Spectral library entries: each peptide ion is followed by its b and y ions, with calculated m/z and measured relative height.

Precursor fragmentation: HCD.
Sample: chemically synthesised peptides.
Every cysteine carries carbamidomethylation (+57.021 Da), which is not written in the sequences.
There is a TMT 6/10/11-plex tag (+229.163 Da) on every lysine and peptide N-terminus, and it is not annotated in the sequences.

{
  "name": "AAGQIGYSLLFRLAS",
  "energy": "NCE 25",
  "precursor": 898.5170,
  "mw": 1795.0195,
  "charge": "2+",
  "ions": [[301.207, 320, "b1"], [372.244, 180, "b2"], [429.266, 80, "b3"], [557.324, 120, "b4"], [593.341, 60, "y5"], [670.409, 320, "b5"], [706.425, 70, "y6"], [727.430, 80, "b6"], [753.935, 450, "b12(2+)"], [810.477, 290, "b13(2+)"], [819.509, 60, "y7"], [845.996, 999, "b14(2+)"], [890.493, 260, "b7"], [906.541, 190, "y8"], [1126.625, 240, "y10"], [1203.693, 100, "b10"]]
}

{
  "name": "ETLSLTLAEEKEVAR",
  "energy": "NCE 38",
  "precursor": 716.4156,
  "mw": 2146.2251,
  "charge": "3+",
  "ions": [[175.119, 999, "y1"], [246.156, 180, "y2"], [345.224, 310, "y3"], [359.213, 629, "b1"], [416.266, 290, "y5(2+)"], [460.260, 400, "b2"], [480.787, 340, "y6(2+)"], [573.345, 410, "b3"], [580.827, 130, "y8(2+)"], [637.369, 80, "y9(2+)"], [660.377, 759, "b4"], [744.435, 110, "y11(2+)"], [773.461, 370, "b5"], [787.951, 110, "y12(2+)"], [831.525, 120, "y5"], [844.493, 120, "y13(2+)"], [874.508, 420, "b6"], [895.017, 170, "y14(2+)"], [902.011, 140, "b12(2+)"], [960.568, 290, "y6"], [987.064, 300, "b14(2+)"], [1160.647, 190, "y8"], [1273.731, 120, "y9"]]
}

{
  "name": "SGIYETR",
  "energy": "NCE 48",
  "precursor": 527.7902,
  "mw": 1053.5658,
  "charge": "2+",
  "ions": [[175.119, 739, "y1"], [276.167, 999, "y2"], [317.202, 190, "b1"], [374.224, 769, "b2"], [405.209, 40, "y3"], [487.308, 999, "b3"], [568.273, 70, "y4"], [650.371, 290, "b4"], [681.357, 20, "y5"], [738.378, 60, "y6"], [779.414, 100, "b5"]]
}

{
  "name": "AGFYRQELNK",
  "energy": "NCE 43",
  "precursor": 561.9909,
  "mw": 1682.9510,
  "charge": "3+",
  "ions": [[120.081, 539, "F immonium"], [301.207, 410, "b1"], [358.229, 859, "b2"], [376.276, 460, "y1"], [412.734, 110, "b5(2+)"], [490.319, 370, "y2"], [505.297, 999, "b3"], [541.285, 50, "b7(2+)"], [603.403, 210, "y3"], [668.361, 330, "b4"], [732.445, 100, "y4"], [824.462, 170, "b5"]]
}

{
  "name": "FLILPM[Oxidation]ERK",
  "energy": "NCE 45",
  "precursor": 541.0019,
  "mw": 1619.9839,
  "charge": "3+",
  "ions": [[266.692, 100, "y2(2+)"], [331.213, 90, "y3(2+)"], [376.276, 310, "y1"], [377.239, 579, "b1"], [490.323, 999, "b2"], [532.377, 40, "y2"], [603.407, 669, "b3"], [661.419, 20, "y3"], [716.491, 230, "b4"], [1244.760, 100, "y8"]]
}

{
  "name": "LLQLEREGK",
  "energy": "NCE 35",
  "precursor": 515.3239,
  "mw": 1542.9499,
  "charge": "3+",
  "ions": [[217.152, 20, "y2(2+)"], [343.254, 420, "b1"], [359.724, 539, "y4(2+)"], [376.276, 320, "y1"], [424.245, 60, "y5(2+)"], [433.297, 729, "y2"], [456.338, 549, "b2"], [480.787, 90, "y6(2+)"], [491.816, 280, "b6(2+)"], [544.817, 180, "y7(2+)"], [562.340, 719, "y3"], [584.397, 999, "b3"], [584.848, 50, "b8(2+)"], [601.359, 669, "y8(2+)"], [697.481, 430, "b4"], [718.441, 40, "y4"], [826.524, 370, "b5"], [1088.626, 30, "y7"], [1201.710, 30, "y8"]]
}